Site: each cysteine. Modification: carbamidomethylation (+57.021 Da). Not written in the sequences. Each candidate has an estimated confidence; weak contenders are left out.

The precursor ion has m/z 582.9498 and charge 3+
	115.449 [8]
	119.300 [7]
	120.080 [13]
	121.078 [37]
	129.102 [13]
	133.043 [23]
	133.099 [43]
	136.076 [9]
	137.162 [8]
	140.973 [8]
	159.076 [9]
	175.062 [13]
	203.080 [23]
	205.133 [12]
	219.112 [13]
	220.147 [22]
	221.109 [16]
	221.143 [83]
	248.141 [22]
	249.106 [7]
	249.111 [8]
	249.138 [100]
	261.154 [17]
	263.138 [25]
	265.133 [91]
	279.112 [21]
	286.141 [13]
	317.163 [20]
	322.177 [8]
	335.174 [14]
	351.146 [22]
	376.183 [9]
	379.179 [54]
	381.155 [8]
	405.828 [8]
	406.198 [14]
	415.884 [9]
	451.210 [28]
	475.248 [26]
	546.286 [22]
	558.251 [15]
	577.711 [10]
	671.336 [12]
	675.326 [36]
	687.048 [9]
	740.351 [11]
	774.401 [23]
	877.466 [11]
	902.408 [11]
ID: KAQDDICAAVEAVDGGK
Certainty: near certain, 99%
Elemental formula: C71H119N21O28S
Error: +1.2 ppm
Share of listed intensity explained: 30%
Organism: Physcomitrium patens
Measured neutral mass: 1745.828 Da
Peak annotations:
* 129.102 = y1-H2O
* 133.043 = immonium C(cam)
* 261.154 = y3
* 265.133 = y6-NH3²⁺
* 286.141 = AVD internal
* 376.183 = y4
* 475.248 = y5
* 546.286 = y6
* 558.251 = b5
* 671.336 = b6
* 675.326 = y7
* 774.401 = y8
* 902.408 = b8

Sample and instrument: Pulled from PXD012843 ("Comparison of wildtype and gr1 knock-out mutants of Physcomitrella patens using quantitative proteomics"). The sample was taken from Physcomitrium patens. Experimental condition: material: protonema; treatment: low light; mixed genotypes: wild type background (plastid roGFP2 sensor line) and gr1 knockout. Digestion was done with trypsin. Spectra were acquired by HCD fragmentation; the instrument was Q Exactive.